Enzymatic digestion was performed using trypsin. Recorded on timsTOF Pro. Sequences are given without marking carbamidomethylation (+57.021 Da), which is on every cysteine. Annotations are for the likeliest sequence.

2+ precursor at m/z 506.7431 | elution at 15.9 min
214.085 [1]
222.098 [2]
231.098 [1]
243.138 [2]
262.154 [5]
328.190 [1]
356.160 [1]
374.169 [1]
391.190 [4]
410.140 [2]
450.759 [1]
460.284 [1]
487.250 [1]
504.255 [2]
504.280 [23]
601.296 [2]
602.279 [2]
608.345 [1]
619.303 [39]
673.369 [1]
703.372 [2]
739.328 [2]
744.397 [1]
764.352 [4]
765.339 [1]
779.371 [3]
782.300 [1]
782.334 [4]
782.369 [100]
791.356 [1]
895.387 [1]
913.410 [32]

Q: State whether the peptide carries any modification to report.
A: Nope.

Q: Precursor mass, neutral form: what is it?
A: 1011.472 Da [(m/z − 1.00728) × 2].

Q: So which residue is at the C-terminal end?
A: Arginine (R).

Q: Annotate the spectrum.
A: y2 = 262.154, y3-17 = 374.169, y3 = 391.190, int MYD = 410.140, y4-17 = 487.250, y4 = 504.280, y5-18 = 601.296, y5-17 = 602.279, y5 = 619.303, y6-18 = 764.352, y6-17 = 765.339, y6 = 782.369, y7-18 = 895.387, y7 = 913.410

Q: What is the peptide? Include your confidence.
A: VMYDLESR
ID confidence: 0.99
Could also be: none

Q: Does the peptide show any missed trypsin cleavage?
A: There are none.

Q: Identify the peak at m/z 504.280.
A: mz=504.280; ion=y4; description=the last 4 residues (LESR), charge 1+

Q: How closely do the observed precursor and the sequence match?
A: Calculation gives m/z 506.7420, hence an error of +2.1 ppm.

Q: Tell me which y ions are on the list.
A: y2, y3, y4, y5, y6 and y7.